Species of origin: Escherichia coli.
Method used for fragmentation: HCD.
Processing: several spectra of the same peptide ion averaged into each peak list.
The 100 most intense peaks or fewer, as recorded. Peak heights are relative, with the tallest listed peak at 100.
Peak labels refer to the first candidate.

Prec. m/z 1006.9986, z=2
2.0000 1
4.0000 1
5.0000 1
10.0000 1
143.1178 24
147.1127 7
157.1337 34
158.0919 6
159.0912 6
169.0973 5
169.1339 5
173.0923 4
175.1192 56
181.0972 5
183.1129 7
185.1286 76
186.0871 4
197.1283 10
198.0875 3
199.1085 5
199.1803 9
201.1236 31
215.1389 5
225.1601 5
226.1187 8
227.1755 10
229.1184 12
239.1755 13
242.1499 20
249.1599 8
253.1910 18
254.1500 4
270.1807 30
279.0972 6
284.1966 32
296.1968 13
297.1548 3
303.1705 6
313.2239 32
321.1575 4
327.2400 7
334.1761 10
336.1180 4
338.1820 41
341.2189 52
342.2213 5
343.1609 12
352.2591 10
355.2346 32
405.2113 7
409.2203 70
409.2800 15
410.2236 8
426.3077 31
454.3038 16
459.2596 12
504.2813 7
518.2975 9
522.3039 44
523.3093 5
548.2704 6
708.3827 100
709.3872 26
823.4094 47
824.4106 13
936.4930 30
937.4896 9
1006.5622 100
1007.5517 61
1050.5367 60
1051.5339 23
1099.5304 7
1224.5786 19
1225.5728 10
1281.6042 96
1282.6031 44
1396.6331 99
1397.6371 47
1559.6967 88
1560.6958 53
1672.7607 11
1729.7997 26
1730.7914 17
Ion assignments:
| m/z | ion |
|---|---|
| 175.1192 | y1 +R |
| 338.1820 | y2 +Y |
| 409.2203 | y3 +A |
| 522.3039 | y4 +L |
| 708.3827 | y5 +W |
| 823.4094 | y6 +D |
| 936.4930 | y7 +L |
| 1050.5367 | y8 +N |
| 1224.5786 | y9 +M(+43.01) |
| 1281.6042 | y10 +G |
| 1396.6331 | y11 +D |
| 1559.6967 | y12 +Y |
| 1729.7997 | y14 +GL |
| 185.1286 | b2 +LA |
| 284.1966 | b3 +V |
| 341.2189 | b4 +G |
| 454.3038 | b5 +L |
| 158.0919 | y1-17 |
| 321.1575 | y2-17 |
| 157.1337 | a2 |
| 313.2239 | a4 |
| 426.3077 | a5 |
| 201.1236 | internal LD-28 |
| 229.1184 | internal LD |
| 270.1807 | internal VGL |
| 279.0972 | internal YD |
| 334.1761 | internal GLY |
| 336.1180 | internal YDG |
| 343.1609 | internal NLD |
| 159.0912 | imm(W) |
| 342.2213 | b4 13C |
| 410.2236 | y3 13C |
| 523.3093 | y4 13C |
| 709.3872 | y5 13C |
| 824.4106 | y6 13C |
| 937.4896 | y7 13C |
| 1051.5339 | y8 13C |
| 1225.5728 | y9 13C |
| 1282.6031 | y10 13C |
| 1397.6371 | y11 13C |
| 1560.6958 | y12 13C |
| 1730.7914 | y14 13C |
Call: LAVGLYDGM(+43.01)NLDWLAYR
ID confidence: 99%
Mods: carbamylation on M9; Calculated monoisotopic mass: 2011.9826 Da; Organism: Escherichia coli; Stretches of unproven order: L1-A2